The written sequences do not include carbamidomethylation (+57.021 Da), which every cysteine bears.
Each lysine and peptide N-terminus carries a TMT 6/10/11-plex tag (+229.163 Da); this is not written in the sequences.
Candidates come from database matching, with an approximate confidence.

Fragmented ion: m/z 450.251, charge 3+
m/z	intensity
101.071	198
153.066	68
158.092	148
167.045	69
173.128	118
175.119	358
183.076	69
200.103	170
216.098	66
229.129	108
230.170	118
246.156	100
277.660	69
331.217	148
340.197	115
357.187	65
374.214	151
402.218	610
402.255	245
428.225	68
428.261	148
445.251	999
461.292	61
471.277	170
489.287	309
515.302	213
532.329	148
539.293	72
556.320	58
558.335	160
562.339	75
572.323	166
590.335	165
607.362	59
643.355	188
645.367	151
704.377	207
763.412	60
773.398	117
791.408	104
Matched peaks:
y1 +R: 175.119
y2 +A: 246.156
y3 +Q: 374.214
y4 +A: 445.251
y5 +I: 558.335
y6 +S: 645.367
b1 +T: 331.217
b2 +A: 402.255
b3 +S: 489.287
b4 +T: 590.335
b5 +N: 704.377
b6 +S: 791.408
y1-NH3: 158.092
y2-NH3: 229.129
y3-NH3: 357.187
y4-NH3: 428.225
b3-H2O: 471.277
b4-H2O: 572.323
b6-H2O: 773.398
a3: 461.292
a4: 562.339
a6: 763.412
internal AQ: 200.103
internal TN: 216.098
immonium Q: 101.071
whole tag: 230.170
First choice: TASTNSIAQAR, very strong, 99%
Mods: only the fixed ones
Calculated monoisotopic mass: 1347.7309 Da
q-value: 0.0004
Protein's organism: Mus musculus
Neutral mass: 1347.731 Da

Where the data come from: The analysed material came from Mus musculus. Recorded for this sample: material: primary lung fibroblasts; tmt channels: control, hypoosmotic, hyperosmotic, low temperature, high temperature (duplicates) mixed in one run. Cleavage enzyme: trypsin. Which instrument and fragmentation? Q Exactive and HCD.